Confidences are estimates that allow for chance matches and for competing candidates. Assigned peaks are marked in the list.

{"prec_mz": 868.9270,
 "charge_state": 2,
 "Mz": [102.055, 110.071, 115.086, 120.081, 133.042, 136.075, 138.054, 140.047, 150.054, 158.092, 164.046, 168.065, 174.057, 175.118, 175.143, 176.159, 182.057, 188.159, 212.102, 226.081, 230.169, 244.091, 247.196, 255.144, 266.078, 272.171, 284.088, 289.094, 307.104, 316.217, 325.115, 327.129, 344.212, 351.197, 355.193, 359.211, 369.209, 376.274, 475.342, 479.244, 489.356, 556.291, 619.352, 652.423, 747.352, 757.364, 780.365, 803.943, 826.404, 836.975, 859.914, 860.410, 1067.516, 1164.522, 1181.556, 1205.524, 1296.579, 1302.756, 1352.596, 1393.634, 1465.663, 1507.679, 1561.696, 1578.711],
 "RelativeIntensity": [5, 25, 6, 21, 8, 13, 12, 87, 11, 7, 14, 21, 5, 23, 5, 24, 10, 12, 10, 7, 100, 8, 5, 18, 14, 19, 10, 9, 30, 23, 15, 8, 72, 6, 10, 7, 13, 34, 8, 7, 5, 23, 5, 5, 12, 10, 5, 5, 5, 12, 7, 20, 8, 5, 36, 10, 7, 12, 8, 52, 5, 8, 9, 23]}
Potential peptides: none found
Neutral mass: 1735.839 Da

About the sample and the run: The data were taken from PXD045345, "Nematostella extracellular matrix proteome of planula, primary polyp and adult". Sample origin: Nematostella vectensis. Conditions of this sample: material: decellularized mesoglea (extracellular matrix). The sample was digested using trypsin. The spectra were recorded on Q Exactive.